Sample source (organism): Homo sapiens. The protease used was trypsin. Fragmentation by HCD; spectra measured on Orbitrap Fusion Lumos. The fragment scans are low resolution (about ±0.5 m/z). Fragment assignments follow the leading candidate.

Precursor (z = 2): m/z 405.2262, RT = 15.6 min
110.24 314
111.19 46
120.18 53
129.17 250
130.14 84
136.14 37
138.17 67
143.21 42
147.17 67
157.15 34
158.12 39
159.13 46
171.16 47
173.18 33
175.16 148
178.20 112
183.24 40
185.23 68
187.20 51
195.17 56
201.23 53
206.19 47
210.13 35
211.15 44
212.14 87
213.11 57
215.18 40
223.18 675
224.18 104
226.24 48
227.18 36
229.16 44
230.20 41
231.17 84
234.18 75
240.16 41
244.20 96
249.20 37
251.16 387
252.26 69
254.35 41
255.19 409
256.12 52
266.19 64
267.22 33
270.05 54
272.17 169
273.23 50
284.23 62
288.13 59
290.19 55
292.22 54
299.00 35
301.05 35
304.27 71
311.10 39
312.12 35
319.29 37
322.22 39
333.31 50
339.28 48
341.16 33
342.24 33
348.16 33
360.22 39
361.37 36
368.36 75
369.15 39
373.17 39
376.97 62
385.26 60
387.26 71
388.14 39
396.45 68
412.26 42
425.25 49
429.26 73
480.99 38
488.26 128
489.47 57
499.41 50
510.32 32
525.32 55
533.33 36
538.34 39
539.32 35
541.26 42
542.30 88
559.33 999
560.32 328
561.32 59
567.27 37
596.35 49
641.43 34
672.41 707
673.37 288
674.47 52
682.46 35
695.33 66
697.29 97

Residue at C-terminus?
Arginine, R.

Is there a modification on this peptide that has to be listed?
No modification to report.

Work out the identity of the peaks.
157.15 y1-H2O, 158.12 y1-NH3, 175.16 y1, 223.18 a2, 251.16 b2, 255.19 y2-NH3, 272.17 y2, 304.27 b3-H2O, 322.22 b3, 385.26 y3, 425.25 b4, 488.26 y4, 538.34 b5, 542.30 y5-NH3, 559.33 y5, 560.32 y5 isotope, 672.41 y6, 673.37 y6 isotope

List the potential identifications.
HLACLPR (confidence 99%)